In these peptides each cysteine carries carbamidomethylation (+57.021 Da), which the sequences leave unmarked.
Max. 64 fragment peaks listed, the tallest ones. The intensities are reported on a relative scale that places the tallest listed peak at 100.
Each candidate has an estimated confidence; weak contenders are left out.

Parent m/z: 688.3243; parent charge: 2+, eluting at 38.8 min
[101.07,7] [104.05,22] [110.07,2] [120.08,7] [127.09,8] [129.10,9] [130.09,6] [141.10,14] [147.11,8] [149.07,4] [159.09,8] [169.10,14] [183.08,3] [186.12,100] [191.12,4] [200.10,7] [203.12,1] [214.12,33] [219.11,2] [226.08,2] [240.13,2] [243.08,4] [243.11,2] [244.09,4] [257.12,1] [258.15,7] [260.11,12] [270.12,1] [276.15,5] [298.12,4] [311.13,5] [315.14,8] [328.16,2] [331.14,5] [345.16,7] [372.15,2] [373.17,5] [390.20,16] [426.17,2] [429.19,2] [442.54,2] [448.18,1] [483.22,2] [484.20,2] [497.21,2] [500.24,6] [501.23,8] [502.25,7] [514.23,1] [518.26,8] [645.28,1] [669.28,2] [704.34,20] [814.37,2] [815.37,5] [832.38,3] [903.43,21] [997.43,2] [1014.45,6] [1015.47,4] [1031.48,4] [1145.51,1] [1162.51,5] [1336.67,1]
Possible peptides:
1. NVMQAQWQNEK - 0.99
Modified residues: none
Chemical formula: C58H90N18O19S
Monoisotopic mass: 1374.6350 Da
Explained intensity: 77%
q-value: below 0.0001
Neutral mass: 1374.634 Da
Peak labels: imm(Q) at 101.07 | imm(M) at 104.05 | y1-H2O at 129.10 | y1-NH3 at 130.09 | y1 at 147.11 | imm(W) at 159.09 | a2 at 186.12 | internal-QA at 200.10 | b2 at 214.12 | internal-NE-H2O at 226.08 | internal-QN at 243.11 | internal-NE at 244.09 | y2-H2O at 258.15 | internal-MQ at 260.11 | y2 at 276.15 | internal-QW at 315.14 | internal-QAQ at 328.16 | internal-MQA at 331.14 | b3 at 345.16 | internal-QNE at 372.15 | y3-NH3 at 373.17 | y3 at 390.20 | y4-H2O at 500.24 | y4-NH3 at 501.23 | y4 at 518.26 | y5 at 704.34 | y6-H2O at 814.37 | y6-NH3 at 815.37 | y6 at 832.38 | y7 at 903.43 | y8-NH3 at 1014.45 | y8 at 1031.48 | y9-NH3 at 1145.51 | y9 at 1162.51

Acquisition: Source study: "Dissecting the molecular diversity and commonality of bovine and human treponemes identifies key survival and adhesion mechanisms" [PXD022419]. Sample details: material: cell pellet. The proteins underwent trypsin digestion. Spectra from Q Exactive.